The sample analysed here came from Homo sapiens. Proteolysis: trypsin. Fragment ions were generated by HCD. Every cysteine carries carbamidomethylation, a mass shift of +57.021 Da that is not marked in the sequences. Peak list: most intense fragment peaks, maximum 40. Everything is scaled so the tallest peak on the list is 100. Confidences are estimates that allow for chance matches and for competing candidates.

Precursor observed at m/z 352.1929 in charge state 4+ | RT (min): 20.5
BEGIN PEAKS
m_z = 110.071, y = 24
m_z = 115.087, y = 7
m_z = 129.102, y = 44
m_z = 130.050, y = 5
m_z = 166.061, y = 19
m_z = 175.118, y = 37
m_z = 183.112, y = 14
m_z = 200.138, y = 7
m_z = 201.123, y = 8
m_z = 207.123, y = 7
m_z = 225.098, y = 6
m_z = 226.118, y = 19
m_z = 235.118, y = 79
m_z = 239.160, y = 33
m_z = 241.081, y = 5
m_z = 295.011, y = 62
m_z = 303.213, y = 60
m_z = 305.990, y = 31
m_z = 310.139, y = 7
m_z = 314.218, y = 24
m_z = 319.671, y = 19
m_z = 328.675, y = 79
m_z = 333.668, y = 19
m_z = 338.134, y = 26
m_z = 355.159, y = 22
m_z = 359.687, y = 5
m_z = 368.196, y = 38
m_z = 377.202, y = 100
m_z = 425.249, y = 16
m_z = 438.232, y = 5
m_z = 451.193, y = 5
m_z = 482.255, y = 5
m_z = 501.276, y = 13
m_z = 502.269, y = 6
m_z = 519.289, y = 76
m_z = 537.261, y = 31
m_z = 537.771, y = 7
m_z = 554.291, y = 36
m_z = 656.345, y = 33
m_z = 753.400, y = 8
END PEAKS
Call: KAPQEVPHSEKR 99%
Mods: none | Precursor error: -3.5 ppm | Bonds covered: 8 of 11
Marked peaks: 110.071 Imm-H; 175.118 y1; 183.112 b2-NH3; 200.138 b2; 207.123 int. PH-CO; 225.098 int. HS; 226.118 int. PQ; 235.118 int. PH; 303.213 y2; 319.671 y5-H2O²⁺; 328.675 y5²⁺; 355.159 int. PQE; 368.196 y6-H2O²⁺; 377.202 y6²⁺; 425.249 b4; 451.193 int. PHSE; 482.255 y8-H2O²⁺; 501.276 y4-H2O; 519.289 y4; 537.261 b5-NH3; 554.291 b5; 656.345 y5; 753.400 y6